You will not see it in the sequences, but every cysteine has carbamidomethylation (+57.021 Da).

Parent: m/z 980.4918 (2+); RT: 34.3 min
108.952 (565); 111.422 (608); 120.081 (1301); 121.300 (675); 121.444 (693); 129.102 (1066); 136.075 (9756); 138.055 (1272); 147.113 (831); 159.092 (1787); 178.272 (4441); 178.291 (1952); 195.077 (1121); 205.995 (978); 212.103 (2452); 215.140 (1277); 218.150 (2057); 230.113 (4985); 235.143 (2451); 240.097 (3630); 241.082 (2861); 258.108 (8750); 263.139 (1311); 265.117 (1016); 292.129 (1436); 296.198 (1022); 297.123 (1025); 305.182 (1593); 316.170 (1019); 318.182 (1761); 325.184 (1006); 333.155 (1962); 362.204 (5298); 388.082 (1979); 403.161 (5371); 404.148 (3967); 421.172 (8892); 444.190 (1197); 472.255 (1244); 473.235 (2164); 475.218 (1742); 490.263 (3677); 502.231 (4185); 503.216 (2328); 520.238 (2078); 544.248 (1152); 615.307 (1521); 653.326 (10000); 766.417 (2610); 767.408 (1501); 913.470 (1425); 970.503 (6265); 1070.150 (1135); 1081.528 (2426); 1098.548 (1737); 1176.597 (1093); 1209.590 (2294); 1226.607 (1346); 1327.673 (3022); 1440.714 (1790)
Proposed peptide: QEYVLTQQGFIYQGSAK
ID confidence: 99%
Calculated mass: 1958.9738 Da
Mass error: -2.4 ppm
Share of listed intensity explained: 78%
Cleavages seen: 15 of 16
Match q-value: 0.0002
Taxon: Homo sapiens
Neutral mass: 1958.969 Da
Fragment annotation: y1 147.113, y2 218.150, y3 305.182, y4 362.204, y5 490.263, y6 653.326, y7 766.417, y8 913.470, y9 970.503, y10 1098.548, y11 1226.607, y12 1327.673, b2 258.108, b3 421.172, b4 520.238, y1-H2O 129.102, y5-H2O 472.255, y5-NH3 473.235, y10-NH3 1081.528, y11-NH3 1209.590, b2-H2O 240.097, b2-NH3 241.082, b3-H2O 403.161, b3-NH3 404.148, b4-H2O 502.231, b4-NH3 503.216, b5-H2O 615.307, a2 230.113, int LT 215.140, int YV-CO 235.143, int YV 263.139, int YQ 292.129, int GFI 318.182, int QGF 333.155, imm. F 120.081, imm. Y 136.075

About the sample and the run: Sample: Homo sapiens. Protease: trypsin. Instrument used: Thermo Orbitrap Fusion Lumos Tribrid. Fragmentation used: HCD.